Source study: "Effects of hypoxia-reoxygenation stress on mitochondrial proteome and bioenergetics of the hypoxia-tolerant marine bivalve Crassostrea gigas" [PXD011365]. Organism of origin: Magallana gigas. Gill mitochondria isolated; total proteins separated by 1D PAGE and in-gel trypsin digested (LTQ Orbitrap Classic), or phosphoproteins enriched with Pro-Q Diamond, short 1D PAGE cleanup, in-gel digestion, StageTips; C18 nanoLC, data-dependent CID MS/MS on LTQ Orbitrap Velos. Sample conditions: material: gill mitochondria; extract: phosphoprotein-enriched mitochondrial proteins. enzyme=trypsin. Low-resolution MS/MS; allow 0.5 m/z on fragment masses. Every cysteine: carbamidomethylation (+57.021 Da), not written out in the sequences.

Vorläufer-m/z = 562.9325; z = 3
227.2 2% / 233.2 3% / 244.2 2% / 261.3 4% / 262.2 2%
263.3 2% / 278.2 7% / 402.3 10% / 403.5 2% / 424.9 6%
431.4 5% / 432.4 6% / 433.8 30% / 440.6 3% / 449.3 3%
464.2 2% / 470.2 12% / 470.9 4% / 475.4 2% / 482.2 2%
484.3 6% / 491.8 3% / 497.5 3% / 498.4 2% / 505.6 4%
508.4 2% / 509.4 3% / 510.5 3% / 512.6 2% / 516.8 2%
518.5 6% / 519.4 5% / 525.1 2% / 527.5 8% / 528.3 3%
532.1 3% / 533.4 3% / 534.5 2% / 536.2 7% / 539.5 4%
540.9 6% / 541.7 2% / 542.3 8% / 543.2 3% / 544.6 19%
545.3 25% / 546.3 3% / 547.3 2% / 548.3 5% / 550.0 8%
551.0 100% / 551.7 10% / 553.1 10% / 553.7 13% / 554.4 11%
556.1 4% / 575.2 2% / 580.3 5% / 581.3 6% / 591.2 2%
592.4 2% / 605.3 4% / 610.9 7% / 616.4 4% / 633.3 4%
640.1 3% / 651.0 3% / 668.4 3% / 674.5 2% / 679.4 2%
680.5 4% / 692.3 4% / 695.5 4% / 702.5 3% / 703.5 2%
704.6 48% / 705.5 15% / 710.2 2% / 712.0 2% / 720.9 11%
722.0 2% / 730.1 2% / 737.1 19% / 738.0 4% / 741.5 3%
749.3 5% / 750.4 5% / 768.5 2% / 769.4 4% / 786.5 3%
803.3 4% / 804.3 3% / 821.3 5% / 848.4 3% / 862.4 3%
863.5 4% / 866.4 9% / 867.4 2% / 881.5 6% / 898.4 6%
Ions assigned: y4 581.3; y5 668.4; y6 769.4; y7 866.4; y7^2 433.8; b6 633.3; b8 821.3; b11^2 553.7; y13-H2O^2 720.9; b8-H2O^2 402.3; y7+i 867.4
Candidate sequences: {"NNGYAISTPTSDQYR": "90%"}
Molecular formula: C71H107N21O27; Calculated mass: 1685.7645 Da; Precursor error: +6.6 ppm; Bonds covered: 5 of 14; Precursor neutral mass: 1685.776 Da; Residues the ladder does not order: N1-I6, S7-T8, D12-R15